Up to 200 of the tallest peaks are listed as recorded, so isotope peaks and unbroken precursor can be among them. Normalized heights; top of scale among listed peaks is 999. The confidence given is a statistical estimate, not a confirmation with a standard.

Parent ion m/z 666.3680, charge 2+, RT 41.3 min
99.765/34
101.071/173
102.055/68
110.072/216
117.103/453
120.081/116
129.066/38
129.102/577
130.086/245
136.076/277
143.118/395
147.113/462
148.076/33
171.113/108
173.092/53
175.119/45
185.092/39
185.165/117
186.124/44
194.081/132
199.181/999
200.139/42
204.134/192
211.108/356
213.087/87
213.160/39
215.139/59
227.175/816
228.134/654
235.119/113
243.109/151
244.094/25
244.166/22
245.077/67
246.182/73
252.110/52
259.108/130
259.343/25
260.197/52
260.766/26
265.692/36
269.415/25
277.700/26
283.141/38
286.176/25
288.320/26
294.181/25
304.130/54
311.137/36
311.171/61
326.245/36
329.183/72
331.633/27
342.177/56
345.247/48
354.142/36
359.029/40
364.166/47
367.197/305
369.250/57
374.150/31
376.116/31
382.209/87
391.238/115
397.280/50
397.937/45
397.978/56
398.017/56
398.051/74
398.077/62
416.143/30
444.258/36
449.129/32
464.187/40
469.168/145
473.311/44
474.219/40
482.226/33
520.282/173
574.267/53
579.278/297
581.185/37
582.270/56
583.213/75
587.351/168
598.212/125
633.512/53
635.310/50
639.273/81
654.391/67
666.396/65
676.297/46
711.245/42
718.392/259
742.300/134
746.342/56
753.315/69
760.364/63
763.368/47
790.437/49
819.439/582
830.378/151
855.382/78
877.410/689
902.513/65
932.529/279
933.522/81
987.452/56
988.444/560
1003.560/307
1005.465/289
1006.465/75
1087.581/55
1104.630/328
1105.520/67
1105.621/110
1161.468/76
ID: VQTALTMNQVVK (probable, 90%)
Chemical formula: C57H102N16O18S
Explained intensity: 30%
Bonds covered: 10 of 11
Measured neutral mass: 1330.721 Da
Order not fixed by the main ion series: V1-Q2
Ions assigned:
228.134 → b2+
819.439 → y7+
129.102 → y1-H2O+
147.113 → y1+
211.108 → b2-NH3+
1003.560 → y9+
932.529 → y8+
718.392 → y6+
130.086 → y1-NH3+
101.071 → immonium Q
587.351 → y5+
382.209 → b4-H2O+
246.182 → y2+
329.183 → b3+
311.171 → b3-H2O+
342.177 → NQV internal
1087.581 → y10-NH3+
345.247 → y3+
473.311 → y4+
200.139 → a2+
374.150 → MNQ internal
286.176 → TAL internal

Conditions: Source organism: Schistosoma mansoni. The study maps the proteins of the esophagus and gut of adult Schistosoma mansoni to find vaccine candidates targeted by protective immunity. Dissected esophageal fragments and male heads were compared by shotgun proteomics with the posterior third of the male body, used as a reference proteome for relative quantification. Experimental condition: material: esophageal fragment; time: adult, 45 days after mouse infection. Peptides were generated by digestion with trypsin.